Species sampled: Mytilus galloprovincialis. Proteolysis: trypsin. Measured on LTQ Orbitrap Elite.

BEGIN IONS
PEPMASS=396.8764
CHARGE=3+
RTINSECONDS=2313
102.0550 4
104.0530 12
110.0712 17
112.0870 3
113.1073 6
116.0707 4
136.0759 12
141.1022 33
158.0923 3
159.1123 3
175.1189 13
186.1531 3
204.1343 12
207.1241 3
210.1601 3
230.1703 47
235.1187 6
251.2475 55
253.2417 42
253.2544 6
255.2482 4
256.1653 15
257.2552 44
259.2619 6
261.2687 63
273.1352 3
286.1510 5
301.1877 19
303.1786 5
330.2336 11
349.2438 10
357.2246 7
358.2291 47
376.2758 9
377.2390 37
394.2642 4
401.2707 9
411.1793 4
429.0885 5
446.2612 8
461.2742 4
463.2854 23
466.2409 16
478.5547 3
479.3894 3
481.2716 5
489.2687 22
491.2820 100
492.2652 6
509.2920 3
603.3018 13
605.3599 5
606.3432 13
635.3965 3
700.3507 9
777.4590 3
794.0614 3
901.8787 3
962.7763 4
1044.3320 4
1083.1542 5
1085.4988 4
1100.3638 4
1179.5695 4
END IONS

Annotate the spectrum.
- Imm-M, 104.05
- Imm-H, 110.07
- Imm-R-NH3, 112.09
- Imm-Y, 136.08
- y1-NH3+, 158.09
- y1+, 175.12
- whole tag, 230.17
- y2-NH3+, 286.15
- y2+, 303.18
- a1+, 330.23
- b1+, 358.23
- a2+, 461.27
- y3+, 466.24
- b2+, 489.27
- y4+, 603.30
- y5+, 700.35

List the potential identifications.
[TMT6plex]-QMPHYQR [0.99]

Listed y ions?
y1, y2, y3, y4 and y5.

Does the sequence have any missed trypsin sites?
Zero missed sites.

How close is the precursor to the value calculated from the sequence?
Taking 396.8764 as the calculated m/z, the error equals +0.1 ppm.